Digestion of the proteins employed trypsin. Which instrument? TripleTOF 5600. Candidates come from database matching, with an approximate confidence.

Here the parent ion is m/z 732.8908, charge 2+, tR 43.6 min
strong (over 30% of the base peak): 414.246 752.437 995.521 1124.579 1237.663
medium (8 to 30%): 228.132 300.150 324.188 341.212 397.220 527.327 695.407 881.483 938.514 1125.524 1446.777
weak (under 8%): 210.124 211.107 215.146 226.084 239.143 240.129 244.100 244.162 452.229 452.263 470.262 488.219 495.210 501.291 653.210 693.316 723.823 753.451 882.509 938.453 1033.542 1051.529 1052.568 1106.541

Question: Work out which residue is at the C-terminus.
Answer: Residue: arginine (R).

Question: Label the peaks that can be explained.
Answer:
210.124 → b2-H2O
211.107 → b2-NH3
228.132 → b2
324.188 → b3-NH3
341.212 → b3
397.220 → y4-NH3
414.246 → y4
470.262 → b4
527.327 → y5
695.407 → y7
752.437 → y8
881.483 → y9
938.453 → b10
938.514 → y10
995.521 → y11
1033.542 → b11-H2O
1051.529 → b11
1106.541 → y12-H2O
1124.579 → y12
1237.663 → y13

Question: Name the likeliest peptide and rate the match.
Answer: QVLEGGEGPALPAAR [0.99]